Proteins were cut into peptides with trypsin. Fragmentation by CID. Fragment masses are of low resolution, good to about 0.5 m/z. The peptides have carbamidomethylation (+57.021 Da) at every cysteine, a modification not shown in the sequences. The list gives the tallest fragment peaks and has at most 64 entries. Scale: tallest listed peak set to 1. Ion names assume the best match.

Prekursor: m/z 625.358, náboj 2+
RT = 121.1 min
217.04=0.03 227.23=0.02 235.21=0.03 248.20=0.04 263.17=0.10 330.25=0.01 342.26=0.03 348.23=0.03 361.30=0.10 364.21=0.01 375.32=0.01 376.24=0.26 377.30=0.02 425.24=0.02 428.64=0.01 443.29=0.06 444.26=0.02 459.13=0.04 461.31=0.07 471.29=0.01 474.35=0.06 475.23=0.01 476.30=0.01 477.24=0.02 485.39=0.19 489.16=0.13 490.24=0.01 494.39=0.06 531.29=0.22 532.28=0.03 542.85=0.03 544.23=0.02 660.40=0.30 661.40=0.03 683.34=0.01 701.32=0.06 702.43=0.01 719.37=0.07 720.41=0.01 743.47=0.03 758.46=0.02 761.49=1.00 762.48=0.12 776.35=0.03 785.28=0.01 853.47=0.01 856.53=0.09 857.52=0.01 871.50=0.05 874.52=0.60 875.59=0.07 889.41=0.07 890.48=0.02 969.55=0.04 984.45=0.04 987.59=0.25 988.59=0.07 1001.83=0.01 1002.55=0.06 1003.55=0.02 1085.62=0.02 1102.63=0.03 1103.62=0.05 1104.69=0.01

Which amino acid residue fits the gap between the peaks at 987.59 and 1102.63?
The residue matching the gap of 115.04 is aspartate (D), residue mass 115.03.

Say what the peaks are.
a(2) at 235.21, y(2) at 248.20, b(2) at 263.17, a(3) at 348.23, y(3) at 361.30, b(3) at 376.24, b(3)+i at 377.30, a(4) at 461.31, y(4) at 474.35, y(4)+i at 475.23, y(9)-H2O^2 at 485.39, b(4) at 489.16, b(4)+i at 490.24, y(9)^2 at 494.39, y(5) at 531.29, y(5)+i at 532.28, y(10)-H2O^2 at 542.85, y(6) at 660.40, y(6)+i at 661.40, b(6)-H2O at 701.32, b(6)-H2O+i at 702.43, b(6) at 719.37, b(6)+i at 720.41, y(7)-H2O at 743.47, y(7) at 761.49, y(7)+i at 762.48, b(7) at 776.35, y(8)-H2O at 856.53, b(8)-H2O at 871.50, y(8) at 874.52, y(8)+i at 875.59, b(8) at 889.41, b(8)+i at 890.48, y(9)-H2O at 969.55, b(9)-H2O at 984.45, y(9) at 987.59, y(9)+i at 988.59, b(9) at 1002.55, b(9)+i at 1003.55, y(10) at 1102.63, b(10) at 1103.62, b(10)+i at 1104.69

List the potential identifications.
#1 FDILTEGIITK (99%)

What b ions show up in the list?
b2, b3, b4, b6, b7, b8, b9 and b10.

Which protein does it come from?
2-methylcitrate dehydratase (B9G79_06770, A0A1Z3N741, Bdellovibrio bacteriovorus), residues 448 to 458.